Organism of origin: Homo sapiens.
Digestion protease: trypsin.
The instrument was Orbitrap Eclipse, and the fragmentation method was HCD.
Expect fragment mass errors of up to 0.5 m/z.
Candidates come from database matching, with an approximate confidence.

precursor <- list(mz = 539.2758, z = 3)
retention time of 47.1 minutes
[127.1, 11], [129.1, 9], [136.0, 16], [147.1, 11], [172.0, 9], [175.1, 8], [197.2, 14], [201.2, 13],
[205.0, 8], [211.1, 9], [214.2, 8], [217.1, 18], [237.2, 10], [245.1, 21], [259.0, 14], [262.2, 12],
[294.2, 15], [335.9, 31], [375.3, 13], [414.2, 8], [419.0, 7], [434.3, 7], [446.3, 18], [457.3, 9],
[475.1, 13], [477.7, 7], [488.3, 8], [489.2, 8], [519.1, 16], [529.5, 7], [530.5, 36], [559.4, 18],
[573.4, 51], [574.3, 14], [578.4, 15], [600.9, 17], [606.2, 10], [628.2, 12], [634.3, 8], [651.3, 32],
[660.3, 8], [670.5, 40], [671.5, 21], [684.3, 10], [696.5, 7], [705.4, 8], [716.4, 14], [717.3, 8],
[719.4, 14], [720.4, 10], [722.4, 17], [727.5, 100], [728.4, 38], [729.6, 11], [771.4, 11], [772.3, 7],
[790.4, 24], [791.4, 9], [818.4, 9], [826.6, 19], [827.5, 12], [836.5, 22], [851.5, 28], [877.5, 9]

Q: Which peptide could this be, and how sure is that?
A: MLADSSNAVGPPTTVR (99%)

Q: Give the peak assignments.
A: 175.1 [y1], 375.3 [y3], 573.4 [y5], 670.5 [y6], 335.9 [y6++], 727.5 [y7], 826.6 [y8], 651.3 [y13++], 719.4 [b7], 790.4 [b8], 217.1 [a2], 574.3 [y5 isotope], 671.5 [y6 isotope], 728.4 [y7 isotope], 791.4 [b8 isotope], 827.5 [y8 isotope]

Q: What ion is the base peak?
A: m/z 727.5 corresponds to y7, i.e. the last 7 residues (GPPTTVR), charge 1+.

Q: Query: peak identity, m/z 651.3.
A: Ion y13++ is the peak at m/z 651.3: the last 13 residues (DSSNAVGPPTTVR), charge 2+.

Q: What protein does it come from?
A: Extracellular sulfatase Sulf-1 (SULF1, Q8IWU6), residues 598 to 613.